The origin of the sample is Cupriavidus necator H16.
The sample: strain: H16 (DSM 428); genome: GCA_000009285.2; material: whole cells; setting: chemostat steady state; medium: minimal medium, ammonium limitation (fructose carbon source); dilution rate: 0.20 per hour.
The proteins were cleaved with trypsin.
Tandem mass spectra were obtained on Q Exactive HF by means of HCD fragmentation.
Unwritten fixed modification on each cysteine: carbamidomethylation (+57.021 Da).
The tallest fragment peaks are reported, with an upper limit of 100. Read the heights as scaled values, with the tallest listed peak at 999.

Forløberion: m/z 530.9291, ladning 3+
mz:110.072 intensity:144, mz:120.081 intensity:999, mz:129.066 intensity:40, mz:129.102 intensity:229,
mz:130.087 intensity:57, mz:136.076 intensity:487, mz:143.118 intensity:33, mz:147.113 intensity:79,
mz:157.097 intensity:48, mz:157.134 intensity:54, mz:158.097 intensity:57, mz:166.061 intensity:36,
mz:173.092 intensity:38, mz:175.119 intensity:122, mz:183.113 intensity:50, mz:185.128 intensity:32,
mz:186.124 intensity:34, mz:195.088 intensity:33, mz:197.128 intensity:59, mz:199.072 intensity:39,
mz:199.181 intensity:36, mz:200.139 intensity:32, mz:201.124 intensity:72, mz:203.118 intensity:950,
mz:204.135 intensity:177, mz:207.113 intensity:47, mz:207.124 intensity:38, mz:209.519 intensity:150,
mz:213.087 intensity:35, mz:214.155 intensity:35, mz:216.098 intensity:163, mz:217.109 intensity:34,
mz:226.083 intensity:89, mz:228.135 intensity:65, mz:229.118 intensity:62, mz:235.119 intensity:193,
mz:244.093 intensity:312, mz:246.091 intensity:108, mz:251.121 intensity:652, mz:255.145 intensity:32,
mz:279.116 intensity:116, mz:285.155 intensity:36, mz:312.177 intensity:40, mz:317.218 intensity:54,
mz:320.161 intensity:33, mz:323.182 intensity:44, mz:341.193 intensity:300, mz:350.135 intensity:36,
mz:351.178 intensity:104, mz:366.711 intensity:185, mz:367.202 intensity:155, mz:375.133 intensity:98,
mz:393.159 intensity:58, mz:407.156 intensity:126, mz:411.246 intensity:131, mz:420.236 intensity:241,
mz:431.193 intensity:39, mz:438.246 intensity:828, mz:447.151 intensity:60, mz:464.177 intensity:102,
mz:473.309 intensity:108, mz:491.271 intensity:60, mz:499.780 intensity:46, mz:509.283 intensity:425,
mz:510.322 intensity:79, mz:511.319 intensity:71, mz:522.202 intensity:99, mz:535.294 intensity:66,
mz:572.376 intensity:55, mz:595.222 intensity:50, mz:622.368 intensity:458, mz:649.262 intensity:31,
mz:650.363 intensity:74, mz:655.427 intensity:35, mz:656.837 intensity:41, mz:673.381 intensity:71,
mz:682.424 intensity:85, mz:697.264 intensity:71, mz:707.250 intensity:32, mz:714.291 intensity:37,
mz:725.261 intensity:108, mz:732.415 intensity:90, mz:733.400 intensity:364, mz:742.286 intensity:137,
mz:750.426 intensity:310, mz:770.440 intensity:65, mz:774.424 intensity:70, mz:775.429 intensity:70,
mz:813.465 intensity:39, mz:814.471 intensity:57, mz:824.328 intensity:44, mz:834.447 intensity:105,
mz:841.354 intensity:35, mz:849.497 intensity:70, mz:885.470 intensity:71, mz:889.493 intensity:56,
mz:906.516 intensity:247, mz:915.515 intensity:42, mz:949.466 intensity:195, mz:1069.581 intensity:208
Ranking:
#1 FMNEYGVQLAPHGK (0.99)
Modified residues: none; Chemical formula: C72H107N19O20S; Precursor mass error: -0.4 ppm; Backbone bonds with an ion: 12 of 13; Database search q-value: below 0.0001; Order not fixed by the main ion series: F1-M2
Labelled peaks:
ion	m/z
F immonium	120.081
y4	438.246
a2	251.121
Y immonium	136.076
y6	622.368
y5	509.283
y7-NH3	733.400
int(NE)	244.093
y7	750.426
y3	341.193
y9	906.516
y4-H2O	420.236
y1-H2O	129.102
y10	1069.581
int(PH)	235.119
y2	204.135
int(NE-CO)	216.098
y7-NH3 2+	367.202
H immonium	110.072
b6	742.286
int(NEY)	407.156
b2	279.116
int(MN)	246.091
b6-NH3	725.261
int(NEYG)	464.177
b4	522.202
int(MNE)	375.133
int(NE-H2O)	226.083
y1	147.113
y8	849.497
y10 2+	535.294
int(VQ)	228.135
b3	393.159
y1-NH3	130.087
y9-NH3	889.493
int(LA-CO)	157.134
int(GV)	157.097
b7-NH3	824.328
y3-H2O	323.182
y12 2+	656.837
int(PH-CO)	207.124
a6	714.291
int(EYG)	350.135
int(GVQ)	285.155
b7	841.354
y2-H2O	186.124
int(YGV)	320.161
int(HG)	195.088
y5 2+	255.145
int(LA)	185.128
int(VQ-CO)	200.139
Further peaks fit a co-eluting peptide: LTRPTLMTYVVHR [z=3] - y1 175.119, y2 312.177, y3 411.246, y5 673.381, b6 682.424, y6 774.424, b7 813.465